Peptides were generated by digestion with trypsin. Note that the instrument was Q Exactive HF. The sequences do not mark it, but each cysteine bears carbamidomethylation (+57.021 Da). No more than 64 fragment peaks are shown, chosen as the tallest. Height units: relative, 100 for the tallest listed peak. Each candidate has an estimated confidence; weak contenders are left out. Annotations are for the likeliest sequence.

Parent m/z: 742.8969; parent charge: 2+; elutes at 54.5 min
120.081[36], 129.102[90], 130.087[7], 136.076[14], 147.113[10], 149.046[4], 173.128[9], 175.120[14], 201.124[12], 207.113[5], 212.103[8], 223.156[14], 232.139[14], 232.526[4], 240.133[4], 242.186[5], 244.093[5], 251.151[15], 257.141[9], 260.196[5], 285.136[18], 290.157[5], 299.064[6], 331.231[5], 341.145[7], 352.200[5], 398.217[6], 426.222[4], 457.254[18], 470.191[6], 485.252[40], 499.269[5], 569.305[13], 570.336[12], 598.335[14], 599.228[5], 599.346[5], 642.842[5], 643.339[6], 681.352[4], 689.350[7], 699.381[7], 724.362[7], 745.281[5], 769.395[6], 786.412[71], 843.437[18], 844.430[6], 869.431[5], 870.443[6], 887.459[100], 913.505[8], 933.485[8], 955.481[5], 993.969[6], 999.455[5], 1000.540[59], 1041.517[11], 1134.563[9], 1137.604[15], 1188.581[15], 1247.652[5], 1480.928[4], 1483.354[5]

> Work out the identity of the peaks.
175.120: y1; 786.412: y7; 887.459: y8; 1000.540: y9; 1137.604: y10; 569.305: y10^2+; 642.842: y11^2+; 201.124: b2; 485.252: b4; 598.335: b5; 699.381: b6; 173.128: a2; 457.254: a4; 223.156: internal-HI-CO; 251.151: internal-HI; 257.141: internal-FH-CO; 285.136: internal-FH; 352.200: internal-HIT; 398.217: internal-LFH; 499.269: internal-FHIT; 120.081: imm F; 643.339: y11^2+ M+1

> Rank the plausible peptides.
SLFHITPGSEQIR - 99%

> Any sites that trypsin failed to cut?
No missed cleavages.

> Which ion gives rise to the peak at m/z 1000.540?
m/z 1000.540 is y9: the last 9 residues (ITPGSEQIR), charge 1+.